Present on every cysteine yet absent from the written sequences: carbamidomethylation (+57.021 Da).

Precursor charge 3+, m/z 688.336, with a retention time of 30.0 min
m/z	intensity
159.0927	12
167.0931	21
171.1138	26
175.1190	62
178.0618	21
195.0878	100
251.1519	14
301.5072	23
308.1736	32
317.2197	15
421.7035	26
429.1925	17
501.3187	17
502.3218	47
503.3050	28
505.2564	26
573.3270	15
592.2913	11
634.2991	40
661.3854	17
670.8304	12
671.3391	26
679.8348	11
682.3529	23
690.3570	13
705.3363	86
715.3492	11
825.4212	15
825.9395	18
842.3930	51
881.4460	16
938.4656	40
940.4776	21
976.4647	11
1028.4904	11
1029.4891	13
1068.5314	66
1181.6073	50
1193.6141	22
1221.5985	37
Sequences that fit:
1. IPAREDQAGPWHAEAVCR, probability 0.99
Modified residues: only the fixed ones | Chemical formula: C88H135N29O27S | Calculated monoisotopic mass: 2061.9803 Da | Explained intensity: 47% | Backbone bonds with an ion: 9 of 17 | Protein's organism: Streptomyces peucetius | Observed mass: 2061.986 Da | Residues whose order the peaks leave open: I1-D6, Q7-A8, A15-C17
Marked peaks: {"y1": 175.1190, "y4": 505.2564, "y5": 634.2991, "y6": 705.3363, "y7": 842.3930, "y7^2+": 421.7035, "y8": 1028.4904, "b6": 682.3529, "b8": 881.4460, "b9": 938.4656, "b11": 1221.5985, "b12^2+": 679.8348, "b13^2+": 715.3492, "b12-H2O^2+": 670.8304, "a11": 1193.6141, "int AV": 171.1138, "imm. W": 159.0927, "y8 isotope": 1029.4891}

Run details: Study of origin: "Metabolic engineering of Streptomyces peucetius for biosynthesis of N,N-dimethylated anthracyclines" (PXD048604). The sample was prepared from Streptomyces peucetius subsp. caesius. The digest was prepared with trypsin. MS instrument: Q Exactive HF | fragmentation: HCD.